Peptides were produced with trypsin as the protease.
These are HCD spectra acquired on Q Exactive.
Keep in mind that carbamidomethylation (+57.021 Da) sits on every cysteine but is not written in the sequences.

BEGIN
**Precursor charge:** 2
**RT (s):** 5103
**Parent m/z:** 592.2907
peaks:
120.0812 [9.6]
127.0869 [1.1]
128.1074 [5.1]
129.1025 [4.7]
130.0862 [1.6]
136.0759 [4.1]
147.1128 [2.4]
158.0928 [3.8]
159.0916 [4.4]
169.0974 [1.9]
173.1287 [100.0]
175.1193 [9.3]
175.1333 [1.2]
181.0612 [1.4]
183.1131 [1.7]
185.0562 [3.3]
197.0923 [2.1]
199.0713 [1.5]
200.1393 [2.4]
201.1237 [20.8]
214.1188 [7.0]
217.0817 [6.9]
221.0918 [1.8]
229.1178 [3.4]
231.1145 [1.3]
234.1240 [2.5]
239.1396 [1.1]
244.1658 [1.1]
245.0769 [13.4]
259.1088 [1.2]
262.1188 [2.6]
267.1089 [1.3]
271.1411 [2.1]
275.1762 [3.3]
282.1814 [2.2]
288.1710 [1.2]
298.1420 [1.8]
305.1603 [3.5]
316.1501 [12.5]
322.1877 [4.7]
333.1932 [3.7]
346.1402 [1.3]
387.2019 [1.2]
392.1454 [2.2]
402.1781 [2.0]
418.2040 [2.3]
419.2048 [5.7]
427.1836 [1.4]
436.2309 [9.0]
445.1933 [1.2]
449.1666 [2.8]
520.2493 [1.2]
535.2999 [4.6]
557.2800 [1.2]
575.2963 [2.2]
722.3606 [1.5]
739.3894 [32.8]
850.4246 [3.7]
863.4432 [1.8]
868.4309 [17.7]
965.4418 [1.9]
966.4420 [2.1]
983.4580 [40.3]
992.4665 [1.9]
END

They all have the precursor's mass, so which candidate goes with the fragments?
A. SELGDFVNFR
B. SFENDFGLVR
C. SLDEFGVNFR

Selected: C, SLDEFGVNFR.

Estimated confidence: almost certain, 99%
Peak assignments: 120.0812 imm(F) | 158.0928 y1-NH3 | 173.1287 a2 | 175.1193 y1 | 183.1131 b2-H2O | 201.1237 b2 | 214.1188 int(VN) | 217.0817 int(DE-CO) | 229.1178 int(LD) | 234.1240 int(NF-CO) | 245.0769 int(DE) | 262.1188 int(NF) | 271.1411 int(GVN) | 298.1420 b3-H2O | 305.1603 y2-NH3 | 316.1501 b3 | 322.1877 y2 | 392.1454 int(DEF) | 419.2048 y3-NH3 | 427.1836 b4-H2O | 436.2309 y3 | 445.1933 b4 | 449.1666 int(DEFG) | 535.2999 y4 | 575.2963 y5-NH3 | 722.3606 y6-NH3 | 739.3894 y6 | 850.4246 y7-H2O | 868.4309 y7 | 965.4418 y8-H2O | 966.4420 y8-H2O 13C | 983.4580 y8